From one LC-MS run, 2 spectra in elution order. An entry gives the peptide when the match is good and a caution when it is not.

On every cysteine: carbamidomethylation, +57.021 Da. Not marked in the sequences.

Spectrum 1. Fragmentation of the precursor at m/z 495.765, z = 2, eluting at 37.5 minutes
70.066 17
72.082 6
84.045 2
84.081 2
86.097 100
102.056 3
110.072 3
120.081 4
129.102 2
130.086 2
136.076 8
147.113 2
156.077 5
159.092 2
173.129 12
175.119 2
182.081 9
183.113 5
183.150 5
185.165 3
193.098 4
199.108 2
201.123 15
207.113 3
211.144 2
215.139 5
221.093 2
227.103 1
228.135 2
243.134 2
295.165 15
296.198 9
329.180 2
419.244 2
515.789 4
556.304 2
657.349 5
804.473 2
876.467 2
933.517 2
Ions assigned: -
Peptide matches: unknown

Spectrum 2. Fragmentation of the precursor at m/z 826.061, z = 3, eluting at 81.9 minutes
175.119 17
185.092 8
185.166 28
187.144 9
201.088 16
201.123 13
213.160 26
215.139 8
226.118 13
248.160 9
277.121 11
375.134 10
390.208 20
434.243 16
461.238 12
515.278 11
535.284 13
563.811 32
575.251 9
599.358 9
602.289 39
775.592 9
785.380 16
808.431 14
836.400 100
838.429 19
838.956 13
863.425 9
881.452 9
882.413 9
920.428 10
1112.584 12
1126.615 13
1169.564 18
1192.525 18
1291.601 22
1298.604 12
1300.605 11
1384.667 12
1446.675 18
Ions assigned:
- 175.119: y1 +R
- 390.208: y3 +TN
- 602.289: y5 +PD
- 836.400: y7 +PH
- 1169.564: y10 +GYI
- 1298.604: y11 +E
- 213.160: b2 +LV
- 185.166: a2
- 375.134: internal MNE
Peptide matches:
- LVAEMMNEIFEGYIPHPDTNR | 90%
Formula: C109H166N28O34S2
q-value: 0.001

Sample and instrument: The runs appear to be proteomic (1 µg total) injections of what may be sand samples, possibly extracted with acetic acid. They fall into two groups (e1 and e2) with three runs each. Proteolysis was carried out with trypsin. The fragments were produced by HCD.